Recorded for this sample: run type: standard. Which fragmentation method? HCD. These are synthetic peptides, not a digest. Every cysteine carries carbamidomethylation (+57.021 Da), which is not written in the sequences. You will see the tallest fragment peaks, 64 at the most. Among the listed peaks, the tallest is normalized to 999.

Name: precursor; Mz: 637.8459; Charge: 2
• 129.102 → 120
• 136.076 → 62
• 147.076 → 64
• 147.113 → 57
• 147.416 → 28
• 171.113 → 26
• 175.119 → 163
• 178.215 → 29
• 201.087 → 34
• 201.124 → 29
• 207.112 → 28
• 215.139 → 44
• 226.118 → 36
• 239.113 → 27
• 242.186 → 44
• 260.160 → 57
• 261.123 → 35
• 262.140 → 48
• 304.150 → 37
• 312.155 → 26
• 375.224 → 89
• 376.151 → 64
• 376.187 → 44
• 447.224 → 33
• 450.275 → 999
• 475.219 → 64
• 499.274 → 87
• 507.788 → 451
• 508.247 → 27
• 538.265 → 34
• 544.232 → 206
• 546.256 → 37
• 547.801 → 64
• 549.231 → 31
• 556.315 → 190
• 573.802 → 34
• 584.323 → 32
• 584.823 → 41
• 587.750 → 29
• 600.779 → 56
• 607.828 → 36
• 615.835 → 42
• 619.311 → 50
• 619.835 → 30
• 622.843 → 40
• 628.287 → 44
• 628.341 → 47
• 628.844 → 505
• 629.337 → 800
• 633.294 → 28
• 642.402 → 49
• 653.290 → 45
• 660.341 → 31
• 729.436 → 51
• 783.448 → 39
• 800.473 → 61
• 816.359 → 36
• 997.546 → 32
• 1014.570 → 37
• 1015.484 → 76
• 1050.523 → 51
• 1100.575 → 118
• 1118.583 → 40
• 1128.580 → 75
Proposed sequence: YPDVASPTLRR (almost certain, 99%)
Theoretical neutral mass: 1273.6779 Da | Precursor error: -0.5 ppm | Intensity explained: 68% | Measured neutral mass: 1273.677 Da | Order taken from the database: P7-R10
Fragment ions:
• 129.102 → 120 <?>
• 136.076 → 62 <imm(Y)>
• 147.076 → 64 <?>
• 147.113 → 57 <?>
• 147.416 → 28 <?>
• 171.113 → 26 <int VA>
• 175.119 → 163 <y1+>
• 178.215 → 29 <?>
• 201.087 → 34 <?>
• 201.124 → 29 <?>
• 207.112 → 28 <?>
• 215.139 → 44 <int TL>
• 226.118 → 36 <?>
• 239.113 → 27 <?>
• 242.186 → 44 <?>
• 260.160 → 57 <?>
• 261.123 → 35 <b2+>
• 262.140 → 48 <?>
• 304.150 → 37 <?>
• 312.155 → 26 <int PDV>
• 375.224 → 89 <?>
• 376.151 → 64 <b3+>
• 376.187 → 44 <?>
• 447.224 → 33 <a4+>
• 450.275 → 999 <y8++>
• 475.219 → 64 <b4+>
• 499.274 → 87 <y9-NH3++>
• 507.788 → 451 <y9++>
• 508.247 → 27 <?>
• 538.265 → 34 <?>
• 544.232 → 206 <?>
• 546.256 → 37 <b5+>
• 547.801 → 64 <y10-NH3++>
• 549.231 → 31 <?>
• 556.315 → 190 <y10++>
• 573.802 → 34 <?>
• 584.323 → 32 <?>
• 584.823 → 41 <?>
• 587.750 → 29 <?>
• 600.779 → 56 <?>
• 607.828 → 36 <?>
• 615.835 → 42 <?>
• 619.311 → 50 <?>
• 619.835 → 30 <?>
• 622.843 → 40 <?>
• 628.287 → 44 <?>
• 628.341 → 47 <?>
• 628.844 → 505 <parent-H2O++>
• 629.337 → 800 <parent-NH3++>
• 633.294 → 28 <b6+>
• 642.402 → 49 <y5+>
• 653.290 → 45 <?>
• 660.341 → 31 <?>
• 729.436 → 51 <y6+>
• 783.448 → 39 <y7-NH3+>
• 800.473 → 61 <y7+>
• 816.359 → 36 <?>
• 997.546 → 32 <y9-NH3+>
• 1014.570 → 37 <y9+>
• 1015.484 → 76 <?>
• 1050.523 → 51 <?>
• 1100.575 → 118 <b10+>
• 1118.583 → 40 <?>
• 1128.580 → 75 <?>